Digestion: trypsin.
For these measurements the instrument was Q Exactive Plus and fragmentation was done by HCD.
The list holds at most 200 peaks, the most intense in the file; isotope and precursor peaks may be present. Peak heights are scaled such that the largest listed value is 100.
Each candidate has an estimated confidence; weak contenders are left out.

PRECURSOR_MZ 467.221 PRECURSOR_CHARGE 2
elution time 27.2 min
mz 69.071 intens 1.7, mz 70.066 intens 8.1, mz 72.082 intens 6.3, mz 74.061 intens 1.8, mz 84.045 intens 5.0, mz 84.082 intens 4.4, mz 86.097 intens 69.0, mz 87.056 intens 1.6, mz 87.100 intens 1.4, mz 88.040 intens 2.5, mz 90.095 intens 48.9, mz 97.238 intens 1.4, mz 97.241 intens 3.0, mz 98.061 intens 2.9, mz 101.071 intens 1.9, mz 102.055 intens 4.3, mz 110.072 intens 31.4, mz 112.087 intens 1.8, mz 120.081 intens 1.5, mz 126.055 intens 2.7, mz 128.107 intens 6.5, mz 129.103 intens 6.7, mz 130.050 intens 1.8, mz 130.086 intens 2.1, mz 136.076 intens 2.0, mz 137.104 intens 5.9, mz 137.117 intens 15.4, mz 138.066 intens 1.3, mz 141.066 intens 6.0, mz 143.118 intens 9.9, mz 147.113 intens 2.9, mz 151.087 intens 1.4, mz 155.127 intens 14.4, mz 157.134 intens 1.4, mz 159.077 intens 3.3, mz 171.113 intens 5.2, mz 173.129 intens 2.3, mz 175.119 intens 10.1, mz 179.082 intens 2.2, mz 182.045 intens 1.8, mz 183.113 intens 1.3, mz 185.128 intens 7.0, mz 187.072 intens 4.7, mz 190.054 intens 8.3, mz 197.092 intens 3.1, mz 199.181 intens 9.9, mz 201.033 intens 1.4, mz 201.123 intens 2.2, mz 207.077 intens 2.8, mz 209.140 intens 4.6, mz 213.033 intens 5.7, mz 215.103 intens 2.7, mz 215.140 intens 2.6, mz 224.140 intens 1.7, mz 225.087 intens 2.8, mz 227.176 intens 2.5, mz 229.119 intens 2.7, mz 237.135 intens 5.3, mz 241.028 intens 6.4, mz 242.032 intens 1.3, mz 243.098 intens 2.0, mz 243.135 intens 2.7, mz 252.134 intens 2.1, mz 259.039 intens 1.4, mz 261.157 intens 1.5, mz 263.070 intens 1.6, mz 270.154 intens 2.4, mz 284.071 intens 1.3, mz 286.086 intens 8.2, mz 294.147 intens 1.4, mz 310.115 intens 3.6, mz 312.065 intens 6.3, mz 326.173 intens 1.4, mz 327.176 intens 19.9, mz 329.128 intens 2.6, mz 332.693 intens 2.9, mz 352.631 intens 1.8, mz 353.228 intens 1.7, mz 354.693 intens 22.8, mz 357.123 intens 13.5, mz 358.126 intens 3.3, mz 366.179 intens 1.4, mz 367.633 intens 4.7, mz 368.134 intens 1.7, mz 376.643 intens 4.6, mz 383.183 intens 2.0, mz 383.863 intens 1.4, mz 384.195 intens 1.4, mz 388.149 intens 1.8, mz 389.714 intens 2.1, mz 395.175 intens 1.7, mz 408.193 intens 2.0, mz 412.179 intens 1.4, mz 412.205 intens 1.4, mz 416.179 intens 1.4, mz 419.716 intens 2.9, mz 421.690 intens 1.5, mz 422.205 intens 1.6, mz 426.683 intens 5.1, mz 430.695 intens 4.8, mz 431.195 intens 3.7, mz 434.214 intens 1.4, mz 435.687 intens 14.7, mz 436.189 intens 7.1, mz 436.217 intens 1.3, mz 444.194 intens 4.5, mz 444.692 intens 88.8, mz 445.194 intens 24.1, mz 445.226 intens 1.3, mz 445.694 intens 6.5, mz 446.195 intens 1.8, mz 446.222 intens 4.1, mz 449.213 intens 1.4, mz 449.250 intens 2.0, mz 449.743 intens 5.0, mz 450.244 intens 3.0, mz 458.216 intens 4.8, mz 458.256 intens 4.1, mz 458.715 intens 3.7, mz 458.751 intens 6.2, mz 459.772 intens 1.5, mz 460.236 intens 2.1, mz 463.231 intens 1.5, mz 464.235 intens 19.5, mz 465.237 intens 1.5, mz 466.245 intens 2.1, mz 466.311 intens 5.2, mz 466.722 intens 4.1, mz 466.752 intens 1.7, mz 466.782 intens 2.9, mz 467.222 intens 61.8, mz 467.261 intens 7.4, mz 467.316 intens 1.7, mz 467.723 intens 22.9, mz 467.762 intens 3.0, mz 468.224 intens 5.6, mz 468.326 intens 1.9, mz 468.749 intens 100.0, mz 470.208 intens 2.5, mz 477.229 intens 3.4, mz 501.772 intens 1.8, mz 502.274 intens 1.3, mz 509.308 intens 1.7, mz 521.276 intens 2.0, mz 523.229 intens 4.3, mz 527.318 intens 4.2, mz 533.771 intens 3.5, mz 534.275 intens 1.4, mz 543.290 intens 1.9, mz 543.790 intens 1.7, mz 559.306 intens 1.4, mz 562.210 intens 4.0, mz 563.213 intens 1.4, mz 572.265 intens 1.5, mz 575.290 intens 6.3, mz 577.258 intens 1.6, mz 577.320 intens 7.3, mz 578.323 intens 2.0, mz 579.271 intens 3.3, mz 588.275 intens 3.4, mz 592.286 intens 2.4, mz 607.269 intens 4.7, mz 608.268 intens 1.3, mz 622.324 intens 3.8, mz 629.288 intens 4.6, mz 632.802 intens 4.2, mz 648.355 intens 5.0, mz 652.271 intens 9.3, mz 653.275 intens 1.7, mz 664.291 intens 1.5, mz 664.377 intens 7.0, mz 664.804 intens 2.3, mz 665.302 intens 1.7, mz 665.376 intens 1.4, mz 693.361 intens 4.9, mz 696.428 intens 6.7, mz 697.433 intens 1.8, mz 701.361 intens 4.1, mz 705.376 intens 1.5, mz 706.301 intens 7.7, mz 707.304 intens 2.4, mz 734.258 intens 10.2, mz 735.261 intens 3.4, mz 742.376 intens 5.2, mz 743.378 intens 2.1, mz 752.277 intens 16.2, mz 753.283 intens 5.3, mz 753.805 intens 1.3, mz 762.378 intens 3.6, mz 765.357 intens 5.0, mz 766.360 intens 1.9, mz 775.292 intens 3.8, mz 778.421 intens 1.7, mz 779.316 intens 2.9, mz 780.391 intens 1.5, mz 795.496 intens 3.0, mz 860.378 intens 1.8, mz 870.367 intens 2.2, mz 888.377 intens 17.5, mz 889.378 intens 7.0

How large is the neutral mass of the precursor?
Using (m/z − 1.00728) × 2, the mass is 932.427 Da.

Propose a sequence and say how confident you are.
C[Nethylmaleimide]GAIHGDK[Label:13C(6)15N(2)]
Probability: 99%
Competing matches: none

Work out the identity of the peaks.
86.097 = L/I immonium, 467.222 = p++, 110.072 = H immonium, 467.723 = p++ isotope, 327.176 = y3+, 464.235 = y4+, 137.117 = y1-H2O+, 155.127 = y1+, 357.123 = b3+, 286.086 = b2+, 577.320 = y5+, 468.224 = p++ 2nd isotope, 648.355 = y6+, 458.216 = p-H2O++, 607.269 = b5+, 446.222 = y4-H2O+, 458.715 = p-H2O++ isotope, 310.115 = int HGD, 358.126 = b3+ isotope, 579.271 = a5+, 779.316 = b7+, 329.128 = a3+, 470.208 = b4+, 88.040 = D immonium, 270.154 = y2+, 578.323 = y5+ isotope, 465.237 = y4+ isotope, 664.291 = b6+, 705.376 = y7+, 87.100 = L/I immonium isotope, 559.306 = y5-H2O+, 608.268 = b5+ isotope

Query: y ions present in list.
y1, y2, y3, y4, y5, y6 and y7.

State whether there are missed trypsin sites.
Zero.